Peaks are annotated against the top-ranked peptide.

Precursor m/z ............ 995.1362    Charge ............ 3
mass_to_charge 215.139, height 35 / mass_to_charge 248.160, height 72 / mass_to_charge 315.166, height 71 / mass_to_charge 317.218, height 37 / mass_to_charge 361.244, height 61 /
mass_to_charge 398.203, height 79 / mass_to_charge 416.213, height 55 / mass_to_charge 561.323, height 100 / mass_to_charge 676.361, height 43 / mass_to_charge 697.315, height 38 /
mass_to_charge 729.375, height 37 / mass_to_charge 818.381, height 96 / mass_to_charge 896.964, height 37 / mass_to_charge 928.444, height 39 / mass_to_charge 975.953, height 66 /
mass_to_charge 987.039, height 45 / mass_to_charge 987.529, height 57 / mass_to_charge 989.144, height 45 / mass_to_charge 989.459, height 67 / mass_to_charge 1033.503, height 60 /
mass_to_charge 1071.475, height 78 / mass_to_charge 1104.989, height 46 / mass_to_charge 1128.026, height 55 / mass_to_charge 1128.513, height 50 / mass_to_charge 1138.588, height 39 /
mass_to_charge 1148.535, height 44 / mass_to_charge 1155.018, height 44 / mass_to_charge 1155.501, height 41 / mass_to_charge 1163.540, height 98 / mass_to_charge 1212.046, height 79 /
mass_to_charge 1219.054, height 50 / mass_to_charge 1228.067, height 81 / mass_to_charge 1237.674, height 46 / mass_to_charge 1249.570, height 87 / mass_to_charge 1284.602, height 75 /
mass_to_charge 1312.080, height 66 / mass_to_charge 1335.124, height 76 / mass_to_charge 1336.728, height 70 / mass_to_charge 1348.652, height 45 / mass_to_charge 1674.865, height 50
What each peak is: 248.160: y(2), 361.244: y(3), 561.323: y(5), 676.361: y(6), 1033.503: y(9), 1148.535: y(10), 1249.570: y(11), 1348.652: y(12), 1071.475: y(19)++, 1128.026: y(20)++, 1163.540: y(21)++, 1228.067: y(22)++, 1284.602: y(23)++, 1335.124: y(24)++, 315.166: b(3), 416.213: b(4), 729.375: b(7), 1155.018: y(21)-NH3++, 1219.054: y(22)-H2O++, 398.203: b(4)-H2O, 989.144: precursor-H2O+++, 989.459: precursor-NH3+++, 215.139: internal-LT
Possible peptides:
* SNLTLEAIAQAENLEVTDEEVDAELTK plus a calcium ion in place of two protons (+37.947 Da), site not determined (probable)
Source protein: Trigger factor (tig, A0ABM5LZT8)
Residues: 359-385
Protein's organism: Bacillus atrophaeus

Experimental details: The biological material was derived from Bacillus atrophaeus ATCC 9372. enzyme=trypsin. MS/MS acquired on Q Exactive HF.